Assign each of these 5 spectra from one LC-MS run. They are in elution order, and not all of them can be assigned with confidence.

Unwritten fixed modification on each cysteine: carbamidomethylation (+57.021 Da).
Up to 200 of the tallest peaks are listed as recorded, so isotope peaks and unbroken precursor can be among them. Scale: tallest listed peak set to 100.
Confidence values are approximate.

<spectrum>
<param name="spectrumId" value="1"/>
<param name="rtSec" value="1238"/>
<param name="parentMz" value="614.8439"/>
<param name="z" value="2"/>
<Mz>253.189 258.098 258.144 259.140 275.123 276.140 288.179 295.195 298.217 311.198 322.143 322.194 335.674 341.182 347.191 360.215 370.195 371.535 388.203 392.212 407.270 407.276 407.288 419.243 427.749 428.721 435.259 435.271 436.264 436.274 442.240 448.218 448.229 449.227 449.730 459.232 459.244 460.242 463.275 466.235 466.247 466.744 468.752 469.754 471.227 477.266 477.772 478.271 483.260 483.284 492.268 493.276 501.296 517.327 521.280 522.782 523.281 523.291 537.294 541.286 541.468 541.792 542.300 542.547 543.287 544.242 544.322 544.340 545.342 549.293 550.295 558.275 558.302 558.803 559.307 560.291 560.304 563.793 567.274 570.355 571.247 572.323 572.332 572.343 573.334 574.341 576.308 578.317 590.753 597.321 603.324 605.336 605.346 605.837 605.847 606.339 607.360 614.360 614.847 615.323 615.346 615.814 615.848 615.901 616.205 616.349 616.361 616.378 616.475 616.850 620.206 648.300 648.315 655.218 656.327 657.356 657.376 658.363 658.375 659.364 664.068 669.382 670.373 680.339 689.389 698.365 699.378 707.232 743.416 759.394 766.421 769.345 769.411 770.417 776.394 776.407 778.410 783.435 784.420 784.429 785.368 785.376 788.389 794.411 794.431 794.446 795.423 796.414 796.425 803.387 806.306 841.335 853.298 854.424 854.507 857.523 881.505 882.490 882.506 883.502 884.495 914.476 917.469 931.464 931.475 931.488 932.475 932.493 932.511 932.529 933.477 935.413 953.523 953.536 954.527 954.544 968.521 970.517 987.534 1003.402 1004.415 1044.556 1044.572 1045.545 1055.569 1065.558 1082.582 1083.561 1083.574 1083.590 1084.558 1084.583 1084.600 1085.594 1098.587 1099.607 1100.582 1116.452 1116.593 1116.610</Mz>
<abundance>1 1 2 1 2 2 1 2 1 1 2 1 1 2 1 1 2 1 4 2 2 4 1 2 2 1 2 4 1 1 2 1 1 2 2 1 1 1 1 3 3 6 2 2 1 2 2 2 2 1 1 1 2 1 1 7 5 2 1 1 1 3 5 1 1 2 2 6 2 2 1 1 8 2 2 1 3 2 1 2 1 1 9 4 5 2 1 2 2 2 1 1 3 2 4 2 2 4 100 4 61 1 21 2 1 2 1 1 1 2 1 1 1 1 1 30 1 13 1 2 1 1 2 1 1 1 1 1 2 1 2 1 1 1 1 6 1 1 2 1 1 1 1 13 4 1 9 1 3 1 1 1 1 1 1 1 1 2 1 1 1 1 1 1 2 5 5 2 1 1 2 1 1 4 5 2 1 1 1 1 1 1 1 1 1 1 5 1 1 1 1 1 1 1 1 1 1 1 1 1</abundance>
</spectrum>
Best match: no peptide assigned

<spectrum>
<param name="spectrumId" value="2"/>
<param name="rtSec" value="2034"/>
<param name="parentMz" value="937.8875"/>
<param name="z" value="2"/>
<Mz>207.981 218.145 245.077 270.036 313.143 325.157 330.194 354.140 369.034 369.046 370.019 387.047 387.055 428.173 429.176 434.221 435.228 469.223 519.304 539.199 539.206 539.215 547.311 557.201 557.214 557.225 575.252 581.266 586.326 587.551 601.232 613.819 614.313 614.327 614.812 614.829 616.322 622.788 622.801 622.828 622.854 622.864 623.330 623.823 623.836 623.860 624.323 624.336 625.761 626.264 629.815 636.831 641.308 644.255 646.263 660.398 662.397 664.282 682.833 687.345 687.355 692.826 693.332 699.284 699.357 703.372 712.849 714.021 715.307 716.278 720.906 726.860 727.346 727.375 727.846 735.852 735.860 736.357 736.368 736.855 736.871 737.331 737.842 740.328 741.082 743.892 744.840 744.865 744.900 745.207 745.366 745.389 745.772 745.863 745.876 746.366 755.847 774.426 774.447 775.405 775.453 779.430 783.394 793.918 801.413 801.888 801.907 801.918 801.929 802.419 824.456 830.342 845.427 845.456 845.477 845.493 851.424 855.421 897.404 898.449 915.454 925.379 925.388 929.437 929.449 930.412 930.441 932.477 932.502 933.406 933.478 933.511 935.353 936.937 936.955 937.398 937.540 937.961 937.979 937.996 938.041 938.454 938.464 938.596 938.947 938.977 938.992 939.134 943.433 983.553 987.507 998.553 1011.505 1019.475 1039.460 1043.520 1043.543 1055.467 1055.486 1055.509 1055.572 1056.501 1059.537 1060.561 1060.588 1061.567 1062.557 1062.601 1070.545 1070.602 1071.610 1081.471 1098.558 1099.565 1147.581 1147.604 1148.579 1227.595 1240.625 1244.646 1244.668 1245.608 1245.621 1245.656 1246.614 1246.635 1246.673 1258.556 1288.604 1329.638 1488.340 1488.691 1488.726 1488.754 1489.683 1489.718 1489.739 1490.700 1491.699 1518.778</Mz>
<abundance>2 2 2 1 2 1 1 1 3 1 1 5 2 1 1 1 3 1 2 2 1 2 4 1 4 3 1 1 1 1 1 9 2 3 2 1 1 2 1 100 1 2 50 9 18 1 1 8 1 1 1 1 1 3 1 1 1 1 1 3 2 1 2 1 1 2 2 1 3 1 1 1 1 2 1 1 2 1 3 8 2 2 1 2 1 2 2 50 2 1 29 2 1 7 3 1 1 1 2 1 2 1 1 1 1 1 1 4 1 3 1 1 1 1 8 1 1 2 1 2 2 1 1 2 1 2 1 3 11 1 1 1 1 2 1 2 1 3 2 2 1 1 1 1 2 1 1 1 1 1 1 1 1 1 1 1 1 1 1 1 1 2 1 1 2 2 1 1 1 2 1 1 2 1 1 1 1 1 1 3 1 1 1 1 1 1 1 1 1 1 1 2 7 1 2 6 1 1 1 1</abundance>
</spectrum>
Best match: no reliable match

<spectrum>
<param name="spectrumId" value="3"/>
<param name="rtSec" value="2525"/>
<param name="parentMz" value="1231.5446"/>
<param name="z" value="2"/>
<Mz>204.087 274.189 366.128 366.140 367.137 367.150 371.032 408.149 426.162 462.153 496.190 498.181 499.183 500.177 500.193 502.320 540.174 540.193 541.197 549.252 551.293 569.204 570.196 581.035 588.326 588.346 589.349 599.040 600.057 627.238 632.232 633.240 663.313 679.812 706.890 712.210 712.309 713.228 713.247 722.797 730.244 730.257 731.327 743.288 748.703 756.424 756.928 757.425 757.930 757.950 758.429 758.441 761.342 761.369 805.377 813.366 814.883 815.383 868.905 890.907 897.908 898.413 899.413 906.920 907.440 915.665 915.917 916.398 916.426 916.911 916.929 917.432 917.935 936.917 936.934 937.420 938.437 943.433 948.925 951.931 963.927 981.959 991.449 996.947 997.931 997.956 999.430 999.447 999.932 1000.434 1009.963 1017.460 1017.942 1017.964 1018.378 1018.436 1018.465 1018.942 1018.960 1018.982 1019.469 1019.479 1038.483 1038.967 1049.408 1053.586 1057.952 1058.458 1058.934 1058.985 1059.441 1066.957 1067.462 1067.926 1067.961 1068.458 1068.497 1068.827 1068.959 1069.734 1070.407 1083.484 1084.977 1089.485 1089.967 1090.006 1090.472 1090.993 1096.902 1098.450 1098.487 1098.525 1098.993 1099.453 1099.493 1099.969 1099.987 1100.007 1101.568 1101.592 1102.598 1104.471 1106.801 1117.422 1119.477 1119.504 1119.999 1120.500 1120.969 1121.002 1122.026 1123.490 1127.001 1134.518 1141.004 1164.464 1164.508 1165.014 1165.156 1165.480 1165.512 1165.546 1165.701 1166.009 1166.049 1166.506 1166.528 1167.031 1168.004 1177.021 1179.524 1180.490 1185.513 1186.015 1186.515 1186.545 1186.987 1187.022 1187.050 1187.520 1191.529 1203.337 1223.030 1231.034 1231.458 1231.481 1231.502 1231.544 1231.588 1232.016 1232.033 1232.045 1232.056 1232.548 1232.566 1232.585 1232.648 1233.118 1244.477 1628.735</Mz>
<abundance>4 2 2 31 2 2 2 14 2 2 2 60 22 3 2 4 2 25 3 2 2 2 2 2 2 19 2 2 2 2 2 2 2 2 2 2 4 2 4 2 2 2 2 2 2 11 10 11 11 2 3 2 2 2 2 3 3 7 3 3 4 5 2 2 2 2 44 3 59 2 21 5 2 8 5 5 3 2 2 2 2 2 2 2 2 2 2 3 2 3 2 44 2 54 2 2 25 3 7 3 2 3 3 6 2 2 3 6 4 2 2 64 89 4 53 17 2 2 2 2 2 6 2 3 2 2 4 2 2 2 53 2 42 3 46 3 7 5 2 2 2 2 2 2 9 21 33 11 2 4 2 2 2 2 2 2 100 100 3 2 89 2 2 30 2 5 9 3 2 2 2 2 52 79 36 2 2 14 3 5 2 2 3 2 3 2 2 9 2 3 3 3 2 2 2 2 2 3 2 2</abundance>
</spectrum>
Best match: unassigned

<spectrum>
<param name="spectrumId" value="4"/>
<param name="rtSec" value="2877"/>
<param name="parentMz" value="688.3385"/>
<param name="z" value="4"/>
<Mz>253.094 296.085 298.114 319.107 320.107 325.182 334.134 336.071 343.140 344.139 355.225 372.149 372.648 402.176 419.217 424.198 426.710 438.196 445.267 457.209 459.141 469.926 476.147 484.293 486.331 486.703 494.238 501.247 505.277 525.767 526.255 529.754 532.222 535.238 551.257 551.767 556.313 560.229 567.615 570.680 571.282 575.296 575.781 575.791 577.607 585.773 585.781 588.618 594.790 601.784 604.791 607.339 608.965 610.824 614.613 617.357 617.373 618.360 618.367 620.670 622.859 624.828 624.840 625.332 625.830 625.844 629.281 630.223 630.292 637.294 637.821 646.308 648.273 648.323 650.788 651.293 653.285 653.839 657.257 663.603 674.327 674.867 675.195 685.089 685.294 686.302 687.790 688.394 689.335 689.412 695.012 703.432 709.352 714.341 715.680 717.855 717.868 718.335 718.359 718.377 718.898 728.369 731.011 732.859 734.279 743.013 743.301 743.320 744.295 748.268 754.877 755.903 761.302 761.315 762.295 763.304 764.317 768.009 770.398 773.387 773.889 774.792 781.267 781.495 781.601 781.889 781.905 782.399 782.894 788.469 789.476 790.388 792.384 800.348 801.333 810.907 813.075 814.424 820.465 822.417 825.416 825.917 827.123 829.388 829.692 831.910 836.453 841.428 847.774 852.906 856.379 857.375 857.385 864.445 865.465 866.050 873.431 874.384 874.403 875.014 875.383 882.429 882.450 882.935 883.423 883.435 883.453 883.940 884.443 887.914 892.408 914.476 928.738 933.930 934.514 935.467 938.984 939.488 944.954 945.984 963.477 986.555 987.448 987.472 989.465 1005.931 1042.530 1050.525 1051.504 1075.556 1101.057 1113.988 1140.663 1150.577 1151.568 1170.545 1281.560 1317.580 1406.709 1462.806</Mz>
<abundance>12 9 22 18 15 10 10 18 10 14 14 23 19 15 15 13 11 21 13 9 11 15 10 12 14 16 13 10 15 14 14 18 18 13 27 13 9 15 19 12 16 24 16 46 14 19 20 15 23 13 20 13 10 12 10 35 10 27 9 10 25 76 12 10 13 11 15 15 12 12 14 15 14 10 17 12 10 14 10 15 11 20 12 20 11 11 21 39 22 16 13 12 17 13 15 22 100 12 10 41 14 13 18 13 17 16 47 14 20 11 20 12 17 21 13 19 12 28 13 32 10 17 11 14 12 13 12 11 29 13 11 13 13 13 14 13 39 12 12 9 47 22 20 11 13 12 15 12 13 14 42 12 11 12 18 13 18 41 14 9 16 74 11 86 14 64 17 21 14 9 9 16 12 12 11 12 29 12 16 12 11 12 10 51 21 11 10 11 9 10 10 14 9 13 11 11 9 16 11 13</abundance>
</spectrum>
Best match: no peptide assigned

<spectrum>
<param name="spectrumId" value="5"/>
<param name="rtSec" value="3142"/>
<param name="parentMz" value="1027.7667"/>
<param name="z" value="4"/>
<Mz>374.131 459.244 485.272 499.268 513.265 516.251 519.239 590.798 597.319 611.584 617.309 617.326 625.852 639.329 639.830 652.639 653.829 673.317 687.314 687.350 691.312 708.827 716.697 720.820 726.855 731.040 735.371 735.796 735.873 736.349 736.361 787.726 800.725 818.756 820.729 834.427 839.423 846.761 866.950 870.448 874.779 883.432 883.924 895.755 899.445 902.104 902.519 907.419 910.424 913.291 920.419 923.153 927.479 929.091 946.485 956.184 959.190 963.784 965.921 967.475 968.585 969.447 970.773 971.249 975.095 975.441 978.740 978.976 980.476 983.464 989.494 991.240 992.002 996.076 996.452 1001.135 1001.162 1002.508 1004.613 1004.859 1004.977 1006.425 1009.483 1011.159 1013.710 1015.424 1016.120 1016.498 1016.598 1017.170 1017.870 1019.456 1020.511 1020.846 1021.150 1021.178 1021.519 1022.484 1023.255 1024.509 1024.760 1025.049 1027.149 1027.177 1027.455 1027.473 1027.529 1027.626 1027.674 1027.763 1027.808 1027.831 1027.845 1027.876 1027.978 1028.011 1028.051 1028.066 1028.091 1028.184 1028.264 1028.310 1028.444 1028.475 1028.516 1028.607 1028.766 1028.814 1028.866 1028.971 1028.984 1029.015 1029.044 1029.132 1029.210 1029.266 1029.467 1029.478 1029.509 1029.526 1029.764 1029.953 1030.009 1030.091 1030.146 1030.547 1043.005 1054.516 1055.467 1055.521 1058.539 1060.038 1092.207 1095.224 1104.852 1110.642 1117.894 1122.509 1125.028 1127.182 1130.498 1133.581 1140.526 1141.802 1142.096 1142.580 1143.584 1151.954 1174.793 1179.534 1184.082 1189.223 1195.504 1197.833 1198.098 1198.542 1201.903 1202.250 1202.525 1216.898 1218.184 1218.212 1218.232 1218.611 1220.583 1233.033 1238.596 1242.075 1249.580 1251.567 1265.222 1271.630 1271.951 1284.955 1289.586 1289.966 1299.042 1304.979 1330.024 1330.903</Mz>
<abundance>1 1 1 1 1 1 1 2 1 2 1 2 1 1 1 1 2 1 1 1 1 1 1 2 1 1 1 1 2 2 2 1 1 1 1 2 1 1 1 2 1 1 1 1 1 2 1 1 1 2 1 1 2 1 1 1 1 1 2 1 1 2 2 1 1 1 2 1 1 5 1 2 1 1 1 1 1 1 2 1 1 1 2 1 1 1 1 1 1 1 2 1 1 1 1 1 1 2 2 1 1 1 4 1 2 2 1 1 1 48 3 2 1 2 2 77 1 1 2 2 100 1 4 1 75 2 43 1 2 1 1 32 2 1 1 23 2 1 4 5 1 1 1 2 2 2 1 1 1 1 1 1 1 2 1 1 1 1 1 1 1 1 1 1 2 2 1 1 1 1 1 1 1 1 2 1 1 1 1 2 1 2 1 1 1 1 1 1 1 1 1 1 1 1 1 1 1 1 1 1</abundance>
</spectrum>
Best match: not identified

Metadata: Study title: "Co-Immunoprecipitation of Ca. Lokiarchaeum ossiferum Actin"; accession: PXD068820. Origin (species): Candidatus Lokiarchaeum ossiferum. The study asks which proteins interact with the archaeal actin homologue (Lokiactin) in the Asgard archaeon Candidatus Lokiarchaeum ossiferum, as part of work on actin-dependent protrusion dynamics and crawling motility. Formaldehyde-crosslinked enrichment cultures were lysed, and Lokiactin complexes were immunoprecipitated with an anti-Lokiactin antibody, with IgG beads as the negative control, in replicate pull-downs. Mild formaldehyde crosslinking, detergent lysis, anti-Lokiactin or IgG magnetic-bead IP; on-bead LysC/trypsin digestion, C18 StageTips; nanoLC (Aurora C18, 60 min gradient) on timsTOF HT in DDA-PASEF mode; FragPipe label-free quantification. Sample conditions: material: formaldehyde-crosslinked cell lysate; treatment: IgG beads (control); extract: immunoprecipitation, on-bead digest. Protein cleavage by trypsin. Spectra were acquired on timsTOF HT.